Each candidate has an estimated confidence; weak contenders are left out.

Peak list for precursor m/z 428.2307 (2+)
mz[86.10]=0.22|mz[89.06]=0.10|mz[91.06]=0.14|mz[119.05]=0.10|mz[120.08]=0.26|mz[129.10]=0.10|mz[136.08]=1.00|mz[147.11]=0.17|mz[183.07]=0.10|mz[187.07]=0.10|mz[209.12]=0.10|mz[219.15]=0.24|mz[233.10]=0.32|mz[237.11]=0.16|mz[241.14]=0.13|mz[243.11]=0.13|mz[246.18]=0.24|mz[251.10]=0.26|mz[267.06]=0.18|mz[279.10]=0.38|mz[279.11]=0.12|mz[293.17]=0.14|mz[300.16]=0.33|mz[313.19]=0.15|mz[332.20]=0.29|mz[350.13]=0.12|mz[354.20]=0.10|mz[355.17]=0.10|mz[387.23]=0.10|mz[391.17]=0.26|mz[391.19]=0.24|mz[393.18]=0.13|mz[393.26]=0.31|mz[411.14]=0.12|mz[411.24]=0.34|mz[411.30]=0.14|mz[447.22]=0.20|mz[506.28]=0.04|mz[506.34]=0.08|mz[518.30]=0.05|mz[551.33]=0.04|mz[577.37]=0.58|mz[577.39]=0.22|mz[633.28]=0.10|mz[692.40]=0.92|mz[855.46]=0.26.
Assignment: YDAIFVK 99%
PTMs: none
Molecular formula: C42H62N8O11
Monoisotopic mass: 854.4538 Da
Share of listed intensity explained: 59%
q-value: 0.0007
Observed mass: 854.447 Da
Order not shown by the fragments: none
Interpreted peaks: imm L/I 86.10, imm F 120.08, y1-H2O 129.10, imm Y 136.08, y1 147.11, int(DA) 187.07, y2 246.18, a2 251.10, b2 279.10, int(DAI) 300.16, int(AIF) 332.20, b3 350.13, y3 393.26, int(DAIF) 447.22, y4 506.34, y5 577.37, y6 692.40, precursor 855.46

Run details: Derived from Schistosoma haematobium. Protein cleavage by trypsin. The instrument in this experiment was TripleTOF 5600.